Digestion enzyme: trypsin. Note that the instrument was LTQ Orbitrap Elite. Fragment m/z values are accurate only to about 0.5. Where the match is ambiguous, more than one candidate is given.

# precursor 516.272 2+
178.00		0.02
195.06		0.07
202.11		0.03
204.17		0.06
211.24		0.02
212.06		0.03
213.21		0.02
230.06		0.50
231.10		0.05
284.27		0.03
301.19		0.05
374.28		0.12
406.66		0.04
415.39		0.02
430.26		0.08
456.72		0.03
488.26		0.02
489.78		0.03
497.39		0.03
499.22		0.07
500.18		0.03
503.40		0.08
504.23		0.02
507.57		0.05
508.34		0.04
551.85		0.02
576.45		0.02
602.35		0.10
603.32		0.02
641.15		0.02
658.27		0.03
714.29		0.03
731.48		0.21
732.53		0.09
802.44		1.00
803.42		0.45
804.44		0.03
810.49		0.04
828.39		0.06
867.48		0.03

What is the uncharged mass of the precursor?
First m/z − 1.00728, then × 2: 1030.529 Da.

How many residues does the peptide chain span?
10 residues long.

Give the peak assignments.
  202.11 a2
  204.17 y2
  212.06 b2-H2O
  230.06 b2
  284.27 b3-NH3
  301.19 b3
  374.28 y4
  430.26 b4
  503.40 y5
  504.23 y5 M+1
  602.35 y6
  603.32 y6 M+1
  658.27 b6
  731.48 y7
  732.53 y7 M+1
  802.44 y8
  803.42 y8 M+1
  810.49 b8-H2O
  828.39 b8
  867.48 b9-H2O

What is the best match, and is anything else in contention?
TQAEVEGLGK
Probability: 0.99
Competing matches: none in contention

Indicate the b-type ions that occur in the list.
b2, b3, b4, b6 and b8.

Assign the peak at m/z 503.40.
The peak at m/z 503.40 is the ion y5, which here means the last 5 residues (EGLGK), charge 1+.